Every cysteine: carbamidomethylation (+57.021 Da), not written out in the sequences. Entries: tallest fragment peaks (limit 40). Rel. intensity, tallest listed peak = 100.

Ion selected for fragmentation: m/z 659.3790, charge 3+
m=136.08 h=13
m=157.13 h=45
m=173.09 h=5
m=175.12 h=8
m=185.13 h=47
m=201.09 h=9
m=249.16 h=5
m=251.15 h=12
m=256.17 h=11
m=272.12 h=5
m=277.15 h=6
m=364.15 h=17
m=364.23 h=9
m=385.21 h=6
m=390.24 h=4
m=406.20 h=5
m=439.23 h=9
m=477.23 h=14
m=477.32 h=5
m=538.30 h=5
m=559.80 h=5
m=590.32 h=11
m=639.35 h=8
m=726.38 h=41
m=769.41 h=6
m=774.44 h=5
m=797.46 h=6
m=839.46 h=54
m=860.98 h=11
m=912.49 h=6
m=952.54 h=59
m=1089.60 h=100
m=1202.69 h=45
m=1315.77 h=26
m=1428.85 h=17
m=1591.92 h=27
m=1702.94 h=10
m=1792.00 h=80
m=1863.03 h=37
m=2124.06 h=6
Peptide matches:
* LAAEYLLLHLLSTVYTR	0.99
Mods: none; Chemical formula: C93H150N22O25; Monoisotopic mass: 1975.1142 Da; Bonds covered: 15 of 16; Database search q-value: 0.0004; Source protein: Mini-chromosome maintenance complex-binding protein (NEMVEDRAFT_v1g160748, A7RN02)
Marked peaks: immonium Y = 136.08 | a2 = 157.13 | AE-CO internal = 173.09 | y1 = 175.12 | b2 = 185.13 | AE internal = 201.09 | YL-CO internal = 249.16 | LH internal = 251.15 | b3 = 256.17 | AAE internal = 272.12 | YL internal = 277.15 | AEY internal = 364.15 | LLH internal = 364.23 | b4 = 385.21 | YLL internal = 390.24 | EYL internal = 406.20 | y3 = 439.23 | AEYL internal = 477.23 | LLLH internal = 477.32 | y4 = 538.30 | y5 = 639.35 | y6 = 726.38 | b7 = 774.44 | y7 = 839.46 | y14++ = 860.98 | y8 = 952.54 | y9 = 1089.60 | y10 = 1202.69 | y11 = 1315.77 | y12 = 1428.85 | y13 = 1591.92 | y14-H2O = 1702.94 | y15 = 1792.00 | y16 = 1863.03

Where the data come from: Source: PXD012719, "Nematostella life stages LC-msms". Sample organism: Nematostella vectensis. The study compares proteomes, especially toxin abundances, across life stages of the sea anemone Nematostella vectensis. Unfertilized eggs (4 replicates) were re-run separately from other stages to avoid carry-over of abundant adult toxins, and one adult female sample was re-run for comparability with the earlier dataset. Enzymatic digestion was performed using trypsin. Which instrument? Q Exactive. The software merged each recognised isotope cluster into one peak at charge 1.